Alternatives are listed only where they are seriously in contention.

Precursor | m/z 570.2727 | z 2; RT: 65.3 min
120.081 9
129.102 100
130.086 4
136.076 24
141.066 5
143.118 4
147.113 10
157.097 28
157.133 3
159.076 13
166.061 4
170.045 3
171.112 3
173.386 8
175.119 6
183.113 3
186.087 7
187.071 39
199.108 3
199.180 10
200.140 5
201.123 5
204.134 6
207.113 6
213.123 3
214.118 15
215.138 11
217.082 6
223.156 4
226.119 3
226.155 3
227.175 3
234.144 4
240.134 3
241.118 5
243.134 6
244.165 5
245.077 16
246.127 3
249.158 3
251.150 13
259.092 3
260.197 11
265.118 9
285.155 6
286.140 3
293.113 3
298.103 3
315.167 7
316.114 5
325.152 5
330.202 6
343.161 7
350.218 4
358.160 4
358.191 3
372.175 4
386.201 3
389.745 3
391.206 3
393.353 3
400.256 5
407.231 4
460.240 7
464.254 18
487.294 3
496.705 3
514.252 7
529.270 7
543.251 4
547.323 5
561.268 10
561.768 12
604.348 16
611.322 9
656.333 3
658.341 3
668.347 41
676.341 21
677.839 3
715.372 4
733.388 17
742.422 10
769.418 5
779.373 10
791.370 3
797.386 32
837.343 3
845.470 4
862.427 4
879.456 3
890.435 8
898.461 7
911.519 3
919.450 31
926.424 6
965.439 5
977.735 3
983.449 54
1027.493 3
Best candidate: GVGEEGFGM(ox)LK (prob. 99%)
PTMs: oxidation on M9
Molecular formula: C49H78N12O17S
Calculated monoisotopic mass: 1138.5329 Da
Precursor error: -1.8 ppm
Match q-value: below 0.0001
Order not shown by the fragments: G1-V2
Fragment ions: 129.102 [a2], 983.449 [y9], 668.347 [y6], 187.071 [int. GE], 797.386 [y7], 919.450 [y9-CH4SO], 157.097 [b2], 464.254 [y4], 733.388 [y7-CH4SO], 604.348 [y6-CH4SO], 214.118 [b3], 159.076 [int. GE-CO], 561.768 [prec-H2O++ M+1], 260.197 [y2], 779.373 [y7-H2O], 561.268 [prec-H2O++], 147.113 [y1], 611.322 [y5], 120.081 [imm. F], 315.167 [a4], 343.161 [b4], 926.424 [y8], 400.256 [y4-CH4SO], 325.152 [b4-H2O], 965.439 [y9-H2O], 316.114 [int. GEE], 547.323 [y5-CH4SO], 130.086 [y1-NH3], 862.427 [y8-CH4SO], 407.231 [y3], 286.140 [int. VGE], 298.103 [int. GEE-H2O], 259.092 [int. EE]

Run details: For digestion, trypsin was used. The instrument in this experiment was Orbitrap Fusion; ions were fragmented by HCD.